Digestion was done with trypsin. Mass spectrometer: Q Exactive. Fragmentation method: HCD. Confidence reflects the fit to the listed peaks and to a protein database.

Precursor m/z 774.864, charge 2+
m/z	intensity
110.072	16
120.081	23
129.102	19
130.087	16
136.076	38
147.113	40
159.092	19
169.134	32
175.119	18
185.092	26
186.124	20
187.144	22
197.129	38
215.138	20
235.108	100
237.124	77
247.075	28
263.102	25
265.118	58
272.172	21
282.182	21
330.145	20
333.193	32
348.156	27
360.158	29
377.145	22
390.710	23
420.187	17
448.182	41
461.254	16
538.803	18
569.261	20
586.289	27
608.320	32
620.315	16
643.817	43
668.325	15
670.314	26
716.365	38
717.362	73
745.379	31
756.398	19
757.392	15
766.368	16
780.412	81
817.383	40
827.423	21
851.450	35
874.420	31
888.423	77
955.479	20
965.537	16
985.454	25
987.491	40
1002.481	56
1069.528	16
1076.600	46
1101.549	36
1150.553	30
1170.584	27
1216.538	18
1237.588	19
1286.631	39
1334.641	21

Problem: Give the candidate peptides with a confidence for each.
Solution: DFGGAVQEHFQWK
Assignment confidence: almost certain

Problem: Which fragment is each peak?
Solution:
110.072 H immonium
120.081 F immonium
129.102 y1-H2O
130.087 y1-NH3
147.113 y1
159.092 W immonium
235.108 a2
263.102 b2
333.193 y2
377.145 b4
420.187 a5
448.182 b5
461.254 y3
608.320 y4
643.817 y11++
745.379 y5
874.420 y6
985.454 y7-NH3
1002.481 y7
1101.549 y8
1216.538 b11
1286.631 y11

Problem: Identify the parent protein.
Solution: THUMP domain containing 3 (THUMPD3, A0A1L1RRY6, Gallus gallus), residues 248 to 260.

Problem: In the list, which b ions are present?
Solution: b2, b4, b5 and b11.